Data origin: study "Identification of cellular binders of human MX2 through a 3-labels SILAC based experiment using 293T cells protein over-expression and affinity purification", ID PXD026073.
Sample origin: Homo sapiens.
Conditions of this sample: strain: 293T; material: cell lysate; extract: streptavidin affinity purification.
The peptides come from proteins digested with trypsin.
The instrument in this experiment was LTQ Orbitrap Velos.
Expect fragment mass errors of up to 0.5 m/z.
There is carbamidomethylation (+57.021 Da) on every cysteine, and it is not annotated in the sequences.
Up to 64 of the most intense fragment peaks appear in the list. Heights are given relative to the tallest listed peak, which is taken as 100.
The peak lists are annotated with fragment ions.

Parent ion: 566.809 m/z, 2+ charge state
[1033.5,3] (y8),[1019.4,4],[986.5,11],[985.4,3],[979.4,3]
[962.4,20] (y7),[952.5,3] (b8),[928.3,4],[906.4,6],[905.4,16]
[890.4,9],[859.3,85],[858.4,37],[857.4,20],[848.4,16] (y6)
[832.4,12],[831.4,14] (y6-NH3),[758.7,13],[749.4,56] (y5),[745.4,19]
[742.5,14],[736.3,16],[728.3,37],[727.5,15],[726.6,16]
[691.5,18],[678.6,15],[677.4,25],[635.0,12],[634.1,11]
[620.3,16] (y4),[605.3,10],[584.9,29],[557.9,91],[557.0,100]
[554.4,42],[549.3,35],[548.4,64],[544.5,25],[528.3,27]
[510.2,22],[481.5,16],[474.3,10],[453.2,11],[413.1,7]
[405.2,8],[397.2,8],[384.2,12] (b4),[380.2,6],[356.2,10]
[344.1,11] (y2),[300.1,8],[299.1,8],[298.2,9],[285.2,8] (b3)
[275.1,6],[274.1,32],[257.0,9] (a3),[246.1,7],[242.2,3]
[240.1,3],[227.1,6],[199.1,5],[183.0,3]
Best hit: VANVELYYR[+6.0201]
Estimated confidence: near certain, 99%
Formula: C46[13C]6H79N13O15
Calculated monoisotopic mass: 1131.6020 Da
Matched intensity: 14%
Bonds covered: 7 of 8
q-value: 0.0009
From protein: Clathrin heavy chain 1 (CLTC, Q00610)
Organism: Homo sapiens